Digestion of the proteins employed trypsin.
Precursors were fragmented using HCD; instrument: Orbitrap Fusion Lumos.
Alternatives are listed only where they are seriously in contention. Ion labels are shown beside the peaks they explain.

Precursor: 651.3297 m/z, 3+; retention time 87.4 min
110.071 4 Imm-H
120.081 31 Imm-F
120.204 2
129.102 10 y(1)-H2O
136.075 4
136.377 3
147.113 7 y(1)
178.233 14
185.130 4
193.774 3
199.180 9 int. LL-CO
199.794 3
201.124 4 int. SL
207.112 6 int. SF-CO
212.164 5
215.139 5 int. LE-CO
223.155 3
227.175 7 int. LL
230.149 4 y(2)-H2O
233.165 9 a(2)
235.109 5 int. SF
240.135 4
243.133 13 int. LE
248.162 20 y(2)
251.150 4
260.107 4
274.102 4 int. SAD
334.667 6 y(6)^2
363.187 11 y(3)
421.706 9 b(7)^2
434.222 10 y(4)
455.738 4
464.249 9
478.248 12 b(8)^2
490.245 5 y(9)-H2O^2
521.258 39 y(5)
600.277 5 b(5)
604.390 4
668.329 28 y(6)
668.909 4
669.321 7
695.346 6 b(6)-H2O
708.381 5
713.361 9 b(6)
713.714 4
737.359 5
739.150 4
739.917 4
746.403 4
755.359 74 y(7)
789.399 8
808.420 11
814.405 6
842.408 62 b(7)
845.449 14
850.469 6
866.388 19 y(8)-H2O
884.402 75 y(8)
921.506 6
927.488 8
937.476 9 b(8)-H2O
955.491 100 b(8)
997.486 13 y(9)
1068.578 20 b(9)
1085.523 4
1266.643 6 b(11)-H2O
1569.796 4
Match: FLDHSLELLESFSADTK
Confidence in the match: confident, 99%
Mods: none | Calculated mass: 1950.9575 Da | Precursor mass error: +5.0 ppm | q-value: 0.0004 | Measured neutral mass: 1950.967 Da | Stretches of unproven order: F1-S5